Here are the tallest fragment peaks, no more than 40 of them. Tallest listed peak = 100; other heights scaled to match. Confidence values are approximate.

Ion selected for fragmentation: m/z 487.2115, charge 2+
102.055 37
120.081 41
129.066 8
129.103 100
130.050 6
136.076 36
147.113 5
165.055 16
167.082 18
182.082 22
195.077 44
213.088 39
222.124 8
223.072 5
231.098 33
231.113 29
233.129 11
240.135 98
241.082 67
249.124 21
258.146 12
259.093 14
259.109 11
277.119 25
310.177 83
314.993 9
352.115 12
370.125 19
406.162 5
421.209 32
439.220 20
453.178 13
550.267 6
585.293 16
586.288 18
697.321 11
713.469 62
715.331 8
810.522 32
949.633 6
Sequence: EEEFEKY, 0.99
Elemental formula: C44H60N8O17
Annotated peaks: 102.06 (a1); 120.08 (immonium F); 136.08 (immonium Y); 182.08 (y1); 231.10 (a2); 240.14 (int EK-18); 241.08 (b2-18); 249.12 (int EF-28); 258.15 (int EK); 259.09 (b2); 259.11 (int EF-18); 277.12 (int EF); 310.18 (y2); 370.13 (b3-18); 406.16 (int EEF); 421.21 (y3-18); 439.22 (y3); 586.29 (y4); 697.32 (y5-18); 715.33 (y5)

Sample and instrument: Material from Caenorhabditis elegans was analysed. The sample: strain: syp-4::ha(ie29); gfp::cosa-1(meIs8); genotype: HA-tagged SYP-4, GFP-tagged COSA-1; material: meiotic nuclei from germline; time: young adult (48 hours after L1); medium: peptone-enriched nematode growth medium with E. coli OP50; treatment: bait: anti-HA antibody (SYP-4::HA); extract: anti-HA immunoprecipitation, in-gel digestion. For digestion, chymotrypsin was used.